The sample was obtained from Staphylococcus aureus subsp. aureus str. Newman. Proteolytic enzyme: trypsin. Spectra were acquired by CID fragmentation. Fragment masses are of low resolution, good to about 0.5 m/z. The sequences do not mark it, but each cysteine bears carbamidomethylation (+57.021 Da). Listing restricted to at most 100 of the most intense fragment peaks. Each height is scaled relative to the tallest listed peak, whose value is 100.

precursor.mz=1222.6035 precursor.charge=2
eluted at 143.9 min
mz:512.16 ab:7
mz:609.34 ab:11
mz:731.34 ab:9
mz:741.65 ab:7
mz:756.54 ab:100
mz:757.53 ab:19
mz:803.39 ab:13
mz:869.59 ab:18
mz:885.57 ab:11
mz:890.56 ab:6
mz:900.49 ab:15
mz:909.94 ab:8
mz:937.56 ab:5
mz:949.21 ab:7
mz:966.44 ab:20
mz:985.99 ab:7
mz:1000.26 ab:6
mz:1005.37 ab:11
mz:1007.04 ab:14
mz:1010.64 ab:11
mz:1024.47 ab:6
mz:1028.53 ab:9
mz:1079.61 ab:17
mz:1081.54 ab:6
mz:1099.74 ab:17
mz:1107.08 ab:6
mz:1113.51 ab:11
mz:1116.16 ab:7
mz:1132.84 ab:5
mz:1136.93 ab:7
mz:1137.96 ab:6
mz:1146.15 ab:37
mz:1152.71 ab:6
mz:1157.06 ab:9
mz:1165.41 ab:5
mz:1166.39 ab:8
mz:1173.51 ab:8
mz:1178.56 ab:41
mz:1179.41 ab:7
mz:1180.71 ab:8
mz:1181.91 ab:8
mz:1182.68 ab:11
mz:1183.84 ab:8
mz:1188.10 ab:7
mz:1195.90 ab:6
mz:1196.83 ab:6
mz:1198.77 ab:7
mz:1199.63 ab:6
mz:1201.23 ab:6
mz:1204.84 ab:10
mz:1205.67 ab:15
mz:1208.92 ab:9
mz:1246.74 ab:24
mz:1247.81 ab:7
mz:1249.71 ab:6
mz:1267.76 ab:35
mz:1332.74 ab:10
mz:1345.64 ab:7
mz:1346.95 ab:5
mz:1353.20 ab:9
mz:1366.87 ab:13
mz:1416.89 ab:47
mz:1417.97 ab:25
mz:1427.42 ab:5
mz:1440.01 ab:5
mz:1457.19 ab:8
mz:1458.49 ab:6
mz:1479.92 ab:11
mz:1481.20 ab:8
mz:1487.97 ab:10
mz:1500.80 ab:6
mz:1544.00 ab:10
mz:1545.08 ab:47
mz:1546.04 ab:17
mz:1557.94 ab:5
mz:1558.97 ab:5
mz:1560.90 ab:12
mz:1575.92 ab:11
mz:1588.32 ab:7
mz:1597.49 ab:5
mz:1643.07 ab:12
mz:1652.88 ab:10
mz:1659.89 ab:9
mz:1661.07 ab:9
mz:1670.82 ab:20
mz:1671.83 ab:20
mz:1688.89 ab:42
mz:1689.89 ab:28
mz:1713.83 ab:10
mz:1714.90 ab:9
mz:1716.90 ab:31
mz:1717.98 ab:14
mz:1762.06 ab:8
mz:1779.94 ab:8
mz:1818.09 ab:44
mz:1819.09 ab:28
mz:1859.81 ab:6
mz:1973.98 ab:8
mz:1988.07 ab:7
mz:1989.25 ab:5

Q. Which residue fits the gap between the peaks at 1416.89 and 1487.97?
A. That is a gap of 71.08, so it matches alanine (A) (residue mass 71.04).

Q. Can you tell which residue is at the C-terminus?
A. Lysine (K)

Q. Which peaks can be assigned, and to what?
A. 756.54: y6; 869.59: y7; 1099.74: y9; 1246.74: y10; 1416.89: y12; 1487.97: y13; 1545.08: y14; 1659.89: y15; 1716.90: y16; 1818.09: y17; 966.44: y18(2+); 1988.07: y19; 1116.16: y22(2+); 900.49: b11; 1028.53: b13; 1198.77: b15; 1345.64: b16; 1575.92: b18; 1688.89: b19; 609.34: b8-H2O; 1010.64: b13-H2O; 1180.71: b15-H2O; 1557.94: b18-H2O; 1670.82: b19-H2O; 1199.63: b15 M+1; 1247.81: y10 M+1; 1417.97: y12 M+1; 1546.04: y14 M+1; 1558.97: b18-H2O M+1; 1661.07: y15 M+1; 1671.83: b19-H2O M+1; 1689.89: b19 M+1; 1717.98: y16 M+1; 1819.09: y17 M+1; 1989.25: y19 M+1

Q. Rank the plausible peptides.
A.
1. GGVGADGITGDGAGIM[Oxidation]TEIPFAFFK (probable, 90%)

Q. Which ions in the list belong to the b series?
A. b11, b13, b15, b16, b18 and b19.

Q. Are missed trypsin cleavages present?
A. Missed sites: 0.

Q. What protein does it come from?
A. Glutamate synthase, large subunit (gltB, A0A0H3KEH4), residues 51 to 75.